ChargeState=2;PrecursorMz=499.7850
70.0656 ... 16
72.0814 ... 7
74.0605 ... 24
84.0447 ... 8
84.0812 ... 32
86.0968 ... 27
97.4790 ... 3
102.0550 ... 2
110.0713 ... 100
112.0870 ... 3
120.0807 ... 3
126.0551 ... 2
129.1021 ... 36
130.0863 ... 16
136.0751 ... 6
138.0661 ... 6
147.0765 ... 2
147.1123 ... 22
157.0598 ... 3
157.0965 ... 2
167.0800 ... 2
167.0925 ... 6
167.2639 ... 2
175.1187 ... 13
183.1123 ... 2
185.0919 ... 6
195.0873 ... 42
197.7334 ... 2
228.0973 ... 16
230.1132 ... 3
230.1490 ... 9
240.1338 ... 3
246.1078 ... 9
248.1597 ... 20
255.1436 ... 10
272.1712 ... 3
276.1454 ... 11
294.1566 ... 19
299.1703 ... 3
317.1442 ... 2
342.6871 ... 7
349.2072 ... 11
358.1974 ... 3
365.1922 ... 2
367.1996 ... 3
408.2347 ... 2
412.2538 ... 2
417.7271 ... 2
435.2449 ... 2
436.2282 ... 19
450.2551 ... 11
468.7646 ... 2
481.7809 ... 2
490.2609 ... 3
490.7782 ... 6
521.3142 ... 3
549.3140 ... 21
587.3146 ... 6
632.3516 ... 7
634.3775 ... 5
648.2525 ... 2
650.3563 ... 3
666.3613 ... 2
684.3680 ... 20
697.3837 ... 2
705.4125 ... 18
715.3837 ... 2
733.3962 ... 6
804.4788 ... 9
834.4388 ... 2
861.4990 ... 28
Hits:
- HGVAAITTTK, 99%
Modified residues: none
Chemical formula: C43H75N13O14
Calculated monoisotopic mass: 997.5556 Da
Precursor mass error: -0.2 ppm
Bonds covered: 9 of 9
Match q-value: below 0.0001
Species: Saccharomyces cerevisiae
Measured neutral mass: 997.555 Da
Order taken from the database: none
Interpreted peaks:
  72.08 Imm-V
  74.06 Imm-T
  84.08 Imm-K-NH3
  86.10 Imm-L/I
  110.07 Imm-H
  129.10 y1-H2O
  130.09 y1-NH3
  147.11 y1
  157.10 int. GV
  167.09 a2
  195.09 b2
  230.15 y2-H2O
  248.16 y2
  276.15 b3-H2O
  294.16 b3
  299.17 int. GVAA
  349.21 y3
  365.19 b4
  367.20 b8-H2O 2+
  408.23 a5
  417.73 b9-H2O 2+
  436.23 b5
  450.26 y4
  490.78 parent-H2O 2+
  521.31 a6
  549.31 b6
  632.35 b7-H2O
  634.38 y6
  650.36 b7
  705.41 y7
  733.40 b8-H2O
  804.48 y8
  834.44 b9-H2O
  861.50 y9

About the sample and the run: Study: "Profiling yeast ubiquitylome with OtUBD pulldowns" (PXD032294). Organism(s): Saccharomyces cerevisiae. The sample: material: whole cell lysate, affinity pulldown eluate; medium: YPD; time: mid-exponential phase. The peptides come from proteins digested with trypsin. Measurements were performed with Q Exactive as the instrument.